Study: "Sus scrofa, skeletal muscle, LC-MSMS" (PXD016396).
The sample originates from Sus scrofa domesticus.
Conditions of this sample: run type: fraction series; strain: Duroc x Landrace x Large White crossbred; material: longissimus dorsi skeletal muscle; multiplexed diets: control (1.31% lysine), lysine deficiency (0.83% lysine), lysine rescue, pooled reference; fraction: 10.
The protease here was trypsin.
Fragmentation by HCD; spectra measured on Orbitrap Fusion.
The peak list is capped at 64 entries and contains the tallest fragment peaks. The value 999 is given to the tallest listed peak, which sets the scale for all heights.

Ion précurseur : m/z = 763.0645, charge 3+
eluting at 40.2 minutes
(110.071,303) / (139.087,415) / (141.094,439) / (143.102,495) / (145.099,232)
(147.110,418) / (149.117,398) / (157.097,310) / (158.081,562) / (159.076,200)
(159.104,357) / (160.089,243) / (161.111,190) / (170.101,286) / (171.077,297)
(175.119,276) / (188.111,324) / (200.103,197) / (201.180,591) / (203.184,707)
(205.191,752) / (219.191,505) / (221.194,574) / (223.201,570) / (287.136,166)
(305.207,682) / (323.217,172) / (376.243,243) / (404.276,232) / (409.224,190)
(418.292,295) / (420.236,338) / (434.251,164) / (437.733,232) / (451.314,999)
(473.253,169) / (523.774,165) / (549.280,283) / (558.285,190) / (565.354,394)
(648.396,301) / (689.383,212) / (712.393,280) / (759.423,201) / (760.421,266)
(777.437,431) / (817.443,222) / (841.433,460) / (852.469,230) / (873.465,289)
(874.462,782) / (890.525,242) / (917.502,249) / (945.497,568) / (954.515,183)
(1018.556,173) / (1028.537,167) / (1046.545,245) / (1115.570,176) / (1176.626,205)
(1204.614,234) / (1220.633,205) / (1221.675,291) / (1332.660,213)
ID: [iTRAQ8plex]-LEEAGGASSVQIEM[Oxidation]NK[iTRAQ8plex] 90%
Modifications: an iTRAQ 8-plex tag on the N-terminus, oxidation on M14 and an iTRAQ 8-plex tag on K16
Calculated monoisotopic mass: 2286.1987 Da
Error: -11.8 ppm
Bonds covered: 6 of 15
Taxon: Sus scrofa
Fragment matches: {"y1 +K[iTRAQ8plex]": 451.31, "y2 +N": 565.35, "y3 +M[Oxidation]": 712.39, "y4 +E": 841.43, "y5 +I": 954.52, "b1 +[iTRAQ8plex]-L": 418.29, "y3-CH4SO": 648.40, "y4-CH4SO": 777.44, "intact tag": 305.21}